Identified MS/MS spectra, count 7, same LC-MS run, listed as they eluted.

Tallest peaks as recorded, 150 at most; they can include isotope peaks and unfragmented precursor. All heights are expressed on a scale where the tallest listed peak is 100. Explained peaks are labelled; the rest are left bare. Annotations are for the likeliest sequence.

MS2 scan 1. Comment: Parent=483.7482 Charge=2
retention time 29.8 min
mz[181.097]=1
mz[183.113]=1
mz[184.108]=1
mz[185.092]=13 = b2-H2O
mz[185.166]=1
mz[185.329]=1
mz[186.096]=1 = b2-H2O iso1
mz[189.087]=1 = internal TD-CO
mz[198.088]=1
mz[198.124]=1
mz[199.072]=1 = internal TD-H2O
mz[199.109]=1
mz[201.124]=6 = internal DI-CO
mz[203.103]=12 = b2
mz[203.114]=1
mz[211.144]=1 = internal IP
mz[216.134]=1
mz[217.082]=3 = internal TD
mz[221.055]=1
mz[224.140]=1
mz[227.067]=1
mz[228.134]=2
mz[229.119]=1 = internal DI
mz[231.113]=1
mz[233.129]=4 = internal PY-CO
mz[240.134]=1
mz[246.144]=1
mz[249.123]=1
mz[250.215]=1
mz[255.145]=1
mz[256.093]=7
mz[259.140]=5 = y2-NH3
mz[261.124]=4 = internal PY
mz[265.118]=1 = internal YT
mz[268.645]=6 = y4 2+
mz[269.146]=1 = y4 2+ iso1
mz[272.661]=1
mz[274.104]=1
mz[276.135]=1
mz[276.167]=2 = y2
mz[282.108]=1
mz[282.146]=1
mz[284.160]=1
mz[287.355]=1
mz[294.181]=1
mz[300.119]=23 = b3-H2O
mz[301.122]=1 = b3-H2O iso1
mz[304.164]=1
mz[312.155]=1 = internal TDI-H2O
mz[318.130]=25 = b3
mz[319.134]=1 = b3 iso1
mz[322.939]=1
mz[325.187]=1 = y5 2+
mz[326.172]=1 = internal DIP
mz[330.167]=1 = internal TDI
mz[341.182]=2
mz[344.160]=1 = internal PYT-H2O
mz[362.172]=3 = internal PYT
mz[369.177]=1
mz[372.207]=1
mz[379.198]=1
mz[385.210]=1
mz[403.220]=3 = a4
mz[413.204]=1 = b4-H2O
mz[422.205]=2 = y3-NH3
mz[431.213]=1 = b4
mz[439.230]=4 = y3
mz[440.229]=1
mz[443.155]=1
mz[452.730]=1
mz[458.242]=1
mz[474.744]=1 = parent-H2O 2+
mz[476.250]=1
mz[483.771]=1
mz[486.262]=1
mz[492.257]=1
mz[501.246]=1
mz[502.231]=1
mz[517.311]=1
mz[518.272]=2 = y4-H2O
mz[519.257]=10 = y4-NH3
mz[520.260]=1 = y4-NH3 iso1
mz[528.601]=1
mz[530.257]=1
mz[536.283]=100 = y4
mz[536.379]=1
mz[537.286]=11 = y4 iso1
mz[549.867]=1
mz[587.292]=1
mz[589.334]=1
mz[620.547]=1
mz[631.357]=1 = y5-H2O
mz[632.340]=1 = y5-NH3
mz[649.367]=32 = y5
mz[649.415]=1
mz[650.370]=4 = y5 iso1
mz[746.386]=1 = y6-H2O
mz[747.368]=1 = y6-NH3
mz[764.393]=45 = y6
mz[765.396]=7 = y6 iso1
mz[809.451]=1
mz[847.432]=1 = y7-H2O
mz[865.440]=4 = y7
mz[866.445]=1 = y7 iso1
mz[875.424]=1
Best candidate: TTDIPYTR - high
Chemical formula: C42H67N11O15 | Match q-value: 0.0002 | Protein match: Small ribosomal subunit protein uS8 (rpsH, P59031) | Protein positions: 24-31 | Order taken from the database: T7-R8

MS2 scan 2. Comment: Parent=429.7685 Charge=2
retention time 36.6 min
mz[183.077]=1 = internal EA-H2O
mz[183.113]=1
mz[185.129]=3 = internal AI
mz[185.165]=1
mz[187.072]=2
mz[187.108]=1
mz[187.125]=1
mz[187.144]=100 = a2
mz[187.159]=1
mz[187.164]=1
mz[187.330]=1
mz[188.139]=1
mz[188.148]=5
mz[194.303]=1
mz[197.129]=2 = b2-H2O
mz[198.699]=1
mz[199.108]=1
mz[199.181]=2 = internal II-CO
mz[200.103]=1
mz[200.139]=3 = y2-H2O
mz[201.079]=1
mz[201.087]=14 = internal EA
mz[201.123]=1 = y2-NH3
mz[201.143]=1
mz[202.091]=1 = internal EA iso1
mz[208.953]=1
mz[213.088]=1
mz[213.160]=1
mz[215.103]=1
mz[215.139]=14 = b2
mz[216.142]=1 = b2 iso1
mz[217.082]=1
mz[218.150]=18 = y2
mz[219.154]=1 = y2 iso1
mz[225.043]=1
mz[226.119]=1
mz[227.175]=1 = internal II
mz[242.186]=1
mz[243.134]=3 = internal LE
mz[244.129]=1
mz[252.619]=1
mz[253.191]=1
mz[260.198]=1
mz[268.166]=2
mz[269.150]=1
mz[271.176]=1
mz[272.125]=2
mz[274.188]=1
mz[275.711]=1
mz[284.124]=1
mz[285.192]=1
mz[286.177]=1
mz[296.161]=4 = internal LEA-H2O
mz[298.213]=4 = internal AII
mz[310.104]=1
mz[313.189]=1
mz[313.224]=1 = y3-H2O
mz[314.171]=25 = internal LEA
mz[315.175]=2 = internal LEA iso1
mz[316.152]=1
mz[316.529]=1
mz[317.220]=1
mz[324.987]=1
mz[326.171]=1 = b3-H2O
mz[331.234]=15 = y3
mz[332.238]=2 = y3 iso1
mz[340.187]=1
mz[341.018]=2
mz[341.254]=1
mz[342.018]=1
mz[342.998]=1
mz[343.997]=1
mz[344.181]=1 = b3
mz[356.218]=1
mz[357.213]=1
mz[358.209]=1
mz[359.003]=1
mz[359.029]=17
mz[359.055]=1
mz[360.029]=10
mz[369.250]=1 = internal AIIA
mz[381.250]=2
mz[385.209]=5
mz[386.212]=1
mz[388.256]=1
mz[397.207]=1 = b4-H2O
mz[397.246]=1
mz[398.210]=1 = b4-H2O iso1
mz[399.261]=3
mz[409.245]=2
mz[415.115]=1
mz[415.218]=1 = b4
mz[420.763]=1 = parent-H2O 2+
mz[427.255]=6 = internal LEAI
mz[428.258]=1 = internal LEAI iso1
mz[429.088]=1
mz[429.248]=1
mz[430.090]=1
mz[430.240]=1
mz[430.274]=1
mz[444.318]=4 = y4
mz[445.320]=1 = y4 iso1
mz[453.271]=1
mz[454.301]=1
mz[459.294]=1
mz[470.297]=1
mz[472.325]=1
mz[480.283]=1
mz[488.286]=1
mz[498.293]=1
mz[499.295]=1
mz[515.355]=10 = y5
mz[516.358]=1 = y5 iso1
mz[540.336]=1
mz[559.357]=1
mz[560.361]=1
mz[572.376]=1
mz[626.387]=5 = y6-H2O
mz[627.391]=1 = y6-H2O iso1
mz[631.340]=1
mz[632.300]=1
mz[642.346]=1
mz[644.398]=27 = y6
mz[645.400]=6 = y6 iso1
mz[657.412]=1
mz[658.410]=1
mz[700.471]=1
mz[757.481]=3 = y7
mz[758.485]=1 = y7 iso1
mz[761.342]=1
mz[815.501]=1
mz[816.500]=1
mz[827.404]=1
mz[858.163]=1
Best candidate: TLEAIIAK - high
Chemical formula: C39H71N9O12 | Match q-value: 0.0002 | Protein match: Chemotaxis methyl-accepting receptor HlyB-like 4HB MCP domain-containing protein (CT1401, Q8KCL4) | Protein positions: 100-107 | Order taken from the database: A7-K8
Likely also present: DAADVDKLAAGLK, charge 3, m/z 429.57; its peaks: b2 187.07, y2 260.20, y3 317.22, y4 388.26, y5 459.29, y6 572.38, y7 700.47, y8 815.50

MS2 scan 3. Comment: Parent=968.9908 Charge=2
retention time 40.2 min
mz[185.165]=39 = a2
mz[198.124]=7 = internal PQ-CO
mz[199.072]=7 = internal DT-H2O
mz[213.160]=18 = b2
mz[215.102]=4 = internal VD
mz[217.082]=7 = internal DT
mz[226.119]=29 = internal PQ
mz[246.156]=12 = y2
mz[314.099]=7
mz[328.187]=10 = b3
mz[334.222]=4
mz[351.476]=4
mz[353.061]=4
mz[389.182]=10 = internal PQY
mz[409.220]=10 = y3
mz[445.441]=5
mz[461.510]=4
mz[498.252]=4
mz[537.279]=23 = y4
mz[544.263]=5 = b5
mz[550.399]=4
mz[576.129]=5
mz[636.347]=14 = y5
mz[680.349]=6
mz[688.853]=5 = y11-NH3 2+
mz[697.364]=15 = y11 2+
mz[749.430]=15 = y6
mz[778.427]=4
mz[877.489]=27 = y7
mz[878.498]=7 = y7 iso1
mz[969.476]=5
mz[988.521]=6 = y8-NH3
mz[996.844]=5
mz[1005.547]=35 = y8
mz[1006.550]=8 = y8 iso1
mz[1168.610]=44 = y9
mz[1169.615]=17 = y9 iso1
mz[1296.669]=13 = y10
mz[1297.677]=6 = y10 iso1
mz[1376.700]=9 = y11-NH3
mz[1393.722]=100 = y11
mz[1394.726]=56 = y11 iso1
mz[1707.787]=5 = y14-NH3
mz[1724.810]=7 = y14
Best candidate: LVDTDPQYQQLVQYAR - high
Chemical formula: C86H133N23O28 | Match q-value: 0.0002 | Protein match: DNA polymerase III subunit alpha (dnaE, Q8KE50) | Protein positions: 487-502 | Order taken from the database: L1-V2, T4-D5, A15-R16

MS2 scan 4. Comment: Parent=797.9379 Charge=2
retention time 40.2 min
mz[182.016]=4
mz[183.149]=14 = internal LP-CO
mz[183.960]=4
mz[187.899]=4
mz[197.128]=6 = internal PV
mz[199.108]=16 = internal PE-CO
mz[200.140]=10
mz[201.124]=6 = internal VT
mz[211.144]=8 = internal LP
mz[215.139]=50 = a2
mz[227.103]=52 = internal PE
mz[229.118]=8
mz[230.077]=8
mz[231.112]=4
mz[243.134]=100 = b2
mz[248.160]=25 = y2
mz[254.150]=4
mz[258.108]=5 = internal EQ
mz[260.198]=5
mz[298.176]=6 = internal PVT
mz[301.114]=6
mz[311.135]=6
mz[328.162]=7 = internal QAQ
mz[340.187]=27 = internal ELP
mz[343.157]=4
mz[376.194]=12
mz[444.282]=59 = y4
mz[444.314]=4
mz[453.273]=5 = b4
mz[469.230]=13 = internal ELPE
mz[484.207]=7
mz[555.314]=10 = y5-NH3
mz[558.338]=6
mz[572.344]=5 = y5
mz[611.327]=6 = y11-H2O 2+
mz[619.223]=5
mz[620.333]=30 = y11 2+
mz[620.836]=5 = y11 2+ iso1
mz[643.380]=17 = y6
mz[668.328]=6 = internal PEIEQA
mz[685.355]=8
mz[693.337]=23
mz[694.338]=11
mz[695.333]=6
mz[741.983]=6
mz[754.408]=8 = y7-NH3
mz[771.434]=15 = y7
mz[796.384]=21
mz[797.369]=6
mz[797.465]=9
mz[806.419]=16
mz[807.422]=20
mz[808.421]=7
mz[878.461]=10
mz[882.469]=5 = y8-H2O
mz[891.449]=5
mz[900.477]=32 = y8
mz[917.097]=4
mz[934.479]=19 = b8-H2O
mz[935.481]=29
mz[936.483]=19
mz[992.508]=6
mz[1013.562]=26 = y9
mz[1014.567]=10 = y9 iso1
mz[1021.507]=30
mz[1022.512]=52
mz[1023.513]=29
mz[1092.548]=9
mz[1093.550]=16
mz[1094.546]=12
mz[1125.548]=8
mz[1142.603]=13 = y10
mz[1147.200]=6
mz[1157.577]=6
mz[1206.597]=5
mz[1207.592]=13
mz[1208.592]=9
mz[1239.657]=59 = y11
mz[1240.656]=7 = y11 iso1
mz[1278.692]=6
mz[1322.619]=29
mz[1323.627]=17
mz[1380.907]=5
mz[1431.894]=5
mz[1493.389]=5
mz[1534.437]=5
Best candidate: IELPEIEQAQPVTK - high
Chemical formula: C71H119N17O24 | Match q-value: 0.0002 | Protein match: Cobyrinate a,c-diamide synthase (cbiA-1, Q8KDW5) | Protein positions: 245-258 | Order taken from the database: I1-E2, P11-V12, T13-K14

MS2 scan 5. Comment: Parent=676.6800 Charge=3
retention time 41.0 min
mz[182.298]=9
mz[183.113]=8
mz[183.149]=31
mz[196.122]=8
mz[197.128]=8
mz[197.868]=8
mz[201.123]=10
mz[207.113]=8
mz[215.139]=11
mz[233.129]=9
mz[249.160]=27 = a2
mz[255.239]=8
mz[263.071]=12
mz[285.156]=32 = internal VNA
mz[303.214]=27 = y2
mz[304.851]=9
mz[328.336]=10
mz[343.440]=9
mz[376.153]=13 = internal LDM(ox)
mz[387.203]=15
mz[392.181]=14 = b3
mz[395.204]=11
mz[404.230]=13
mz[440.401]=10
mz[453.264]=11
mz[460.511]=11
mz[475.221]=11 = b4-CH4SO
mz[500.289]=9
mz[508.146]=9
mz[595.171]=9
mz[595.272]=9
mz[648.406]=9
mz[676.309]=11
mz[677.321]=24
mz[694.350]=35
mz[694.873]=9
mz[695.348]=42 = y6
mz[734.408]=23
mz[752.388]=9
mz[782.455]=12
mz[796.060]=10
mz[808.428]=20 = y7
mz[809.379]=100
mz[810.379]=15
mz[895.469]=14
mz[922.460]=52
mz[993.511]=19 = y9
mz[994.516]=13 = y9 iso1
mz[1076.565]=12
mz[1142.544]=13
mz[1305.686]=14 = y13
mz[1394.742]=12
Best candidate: YLDM(ox)IAGVGVNAIGYGDKR - fairly high
Chemical formula: C89H142N24O28S | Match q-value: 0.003 | Protein match: Acetylornithine aminotransferase (argD, P59316) | Protein positions: 42-60 | Order taken from the database: Y1-D3, M4-A6, G7-V10, N11-A12, G14-D17, K18-R19

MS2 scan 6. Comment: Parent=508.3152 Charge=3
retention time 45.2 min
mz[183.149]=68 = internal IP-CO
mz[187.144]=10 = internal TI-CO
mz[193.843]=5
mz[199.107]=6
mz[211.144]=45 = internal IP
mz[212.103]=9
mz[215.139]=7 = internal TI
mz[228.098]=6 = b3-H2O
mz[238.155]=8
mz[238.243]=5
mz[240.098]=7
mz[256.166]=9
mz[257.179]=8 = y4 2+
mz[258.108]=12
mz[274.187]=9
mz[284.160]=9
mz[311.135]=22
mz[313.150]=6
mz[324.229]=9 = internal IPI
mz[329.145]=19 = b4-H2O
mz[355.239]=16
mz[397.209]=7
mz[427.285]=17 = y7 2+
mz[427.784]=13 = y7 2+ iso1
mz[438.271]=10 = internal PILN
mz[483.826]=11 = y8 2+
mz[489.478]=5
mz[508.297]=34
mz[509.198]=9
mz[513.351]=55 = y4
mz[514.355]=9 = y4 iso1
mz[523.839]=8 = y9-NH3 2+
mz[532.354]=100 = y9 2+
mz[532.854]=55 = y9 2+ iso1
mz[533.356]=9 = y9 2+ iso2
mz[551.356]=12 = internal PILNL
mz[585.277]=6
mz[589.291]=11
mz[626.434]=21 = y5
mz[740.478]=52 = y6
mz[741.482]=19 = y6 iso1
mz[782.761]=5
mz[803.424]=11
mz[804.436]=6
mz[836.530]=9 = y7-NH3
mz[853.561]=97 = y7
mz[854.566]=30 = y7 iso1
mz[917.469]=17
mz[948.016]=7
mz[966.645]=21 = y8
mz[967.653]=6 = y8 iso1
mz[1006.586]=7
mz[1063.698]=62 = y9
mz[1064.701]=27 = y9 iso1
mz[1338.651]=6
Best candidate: ASSTIPILNLPIKR - fairly high
Chemical formula: C69H123N19O19 | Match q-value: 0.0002 | Protein match: PNPLA domain-containing protein (CT1556, Q8KC70) | Protein positions: 171-184 | Order taken from the database: A1-I5, P11-R14

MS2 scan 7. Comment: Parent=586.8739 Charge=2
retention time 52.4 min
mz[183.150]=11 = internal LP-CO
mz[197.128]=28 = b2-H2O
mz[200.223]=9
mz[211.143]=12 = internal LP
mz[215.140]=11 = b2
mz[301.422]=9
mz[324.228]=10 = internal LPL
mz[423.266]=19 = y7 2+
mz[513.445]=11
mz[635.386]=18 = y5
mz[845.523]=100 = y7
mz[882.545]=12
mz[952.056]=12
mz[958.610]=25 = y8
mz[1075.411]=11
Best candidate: ITLPLIYALR - fairly high
Chemical formula: C57H97N13O13 | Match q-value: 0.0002 | Protein match: Polyprenyl synthetase (CT1206, Q8KD49) | Protein positions: 236-245 | Order taken from the database: I1-T2, P4-L5, I6-R10

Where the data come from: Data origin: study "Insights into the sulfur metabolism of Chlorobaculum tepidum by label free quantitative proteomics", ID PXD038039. Origin (species): Chlorobaculum tepidum TLS. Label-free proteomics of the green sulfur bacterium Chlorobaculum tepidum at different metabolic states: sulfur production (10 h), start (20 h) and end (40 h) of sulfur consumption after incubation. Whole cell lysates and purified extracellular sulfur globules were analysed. The sample: material: extracellular sulfur globules; time: 20 hours post incubation. Enzyme: trypsin. The fragmentation method was HCD.